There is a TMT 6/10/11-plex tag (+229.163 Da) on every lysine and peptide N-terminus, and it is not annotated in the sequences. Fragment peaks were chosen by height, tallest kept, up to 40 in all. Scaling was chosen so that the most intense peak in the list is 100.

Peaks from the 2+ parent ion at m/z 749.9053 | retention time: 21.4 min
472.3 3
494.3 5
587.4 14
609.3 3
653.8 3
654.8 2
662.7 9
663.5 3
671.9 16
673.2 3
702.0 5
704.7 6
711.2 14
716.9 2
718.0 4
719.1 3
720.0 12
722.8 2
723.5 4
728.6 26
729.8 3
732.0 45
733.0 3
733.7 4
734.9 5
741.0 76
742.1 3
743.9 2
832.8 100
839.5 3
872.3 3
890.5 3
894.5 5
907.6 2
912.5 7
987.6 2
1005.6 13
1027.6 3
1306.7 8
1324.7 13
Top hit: LEDFRDYRR
Match confidence: 0.98
Chemical formula: C63[13C]4H104N19[15N]O19
Monoisotopic mass: 1497.7891 Da
Mass error: +4.6 ppm
Share of listed intensity explained: 37%
Bond coverage: 5 of 8
Order not fixed by the main ion series: L1-E2, F4-R5, Y7-R8
Identified fragments: 741.0 precursor-H2O²⁺ | 587.4 b3 | 1005.6 b6 | 1324.7 b8 | 662.7 b8²⁺ | 1306.7 b8-H2O | 912.5 y6 | 494.3 y3 | 894.5 y6-H2O | 1027.6 y7 | 472.3 b2 | 890.5 b5 | 609.3 y4 | 987.6 b6-H2O

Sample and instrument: The sample was taken from Homo sapiens. Protease used: trypsin. MS2 spectra: CID, acquired on Orbitrap Fusion Lumos. Fragments were measured at unit resolution, so match them within 0.5 m/z.